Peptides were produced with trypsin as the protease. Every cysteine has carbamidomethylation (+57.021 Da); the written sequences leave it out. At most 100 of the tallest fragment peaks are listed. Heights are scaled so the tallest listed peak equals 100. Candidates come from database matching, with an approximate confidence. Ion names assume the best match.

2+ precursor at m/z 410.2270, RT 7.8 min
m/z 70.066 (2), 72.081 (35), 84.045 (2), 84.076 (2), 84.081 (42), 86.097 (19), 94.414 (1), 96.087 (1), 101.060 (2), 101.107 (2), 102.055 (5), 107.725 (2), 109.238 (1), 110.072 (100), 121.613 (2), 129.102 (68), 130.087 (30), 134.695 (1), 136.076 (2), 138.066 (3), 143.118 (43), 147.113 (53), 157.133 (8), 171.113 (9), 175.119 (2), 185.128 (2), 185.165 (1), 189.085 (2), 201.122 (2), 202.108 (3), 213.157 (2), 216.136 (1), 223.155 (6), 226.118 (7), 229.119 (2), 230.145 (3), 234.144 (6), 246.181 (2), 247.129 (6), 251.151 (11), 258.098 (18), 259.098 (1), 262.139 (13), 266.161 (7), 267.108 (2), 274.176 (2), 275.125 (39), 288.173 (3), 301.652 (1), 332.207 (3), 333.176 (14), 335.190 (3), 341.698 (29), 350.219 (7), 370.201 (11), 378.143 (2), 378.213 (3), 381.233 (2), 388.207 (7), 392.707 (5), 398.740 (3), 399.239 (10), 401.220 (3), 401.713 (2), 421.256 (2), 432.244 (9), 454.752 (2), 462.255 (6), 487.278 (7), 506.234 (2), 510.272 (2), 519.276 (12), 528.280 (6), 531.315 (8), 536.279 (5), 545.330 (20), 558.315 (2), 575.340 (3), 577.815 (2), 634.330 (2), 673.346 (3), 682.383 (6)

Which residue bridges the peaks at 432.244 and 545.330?
Gap of 113.086 observed, consistent with residue mass 113.084 for leucine or isoleucine (L/I).

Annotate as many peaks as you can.
y1 +K	147.11
y2 +D	262.14
y3 +A	333.18
y4 +V	432.24
y5 +L	545.33
y6 +H	682.38
y6++	341.70
b2 +HH	275.13
b3 +L	388.21
b4 +V	487.28
b5 +A	558.32
b6 +D	673.35
y1-H2O	129.10
y1-NH3	130.09
b3-H2O	370.20
a2	247.13
parent-H2O++	401.22
parent-NH3++	401.71
VA-CO internal	143.12
VA internal	171.11
HL-CO internal	223.16
HL internal	251.15
HLV internal	350.22
HLVA internal	421.26
immonium V	72.08
immonium K-NH3	84.08
immonium L/I	86.10
immonium K	101.11
immonium H	110.07

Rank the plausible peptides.
HHLVADK
Confidence: firm
Alternative assignments: none close

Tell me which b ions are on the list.
b2, b3, b4, b5 and b6.

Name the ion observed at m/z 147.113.
The peak at m/z 147.113 belongs to y1, i.e. the last residue (K), charge 1+.

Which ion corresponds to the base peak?
mz=110.072; ion=immonium H; description=the immonium ion of histidine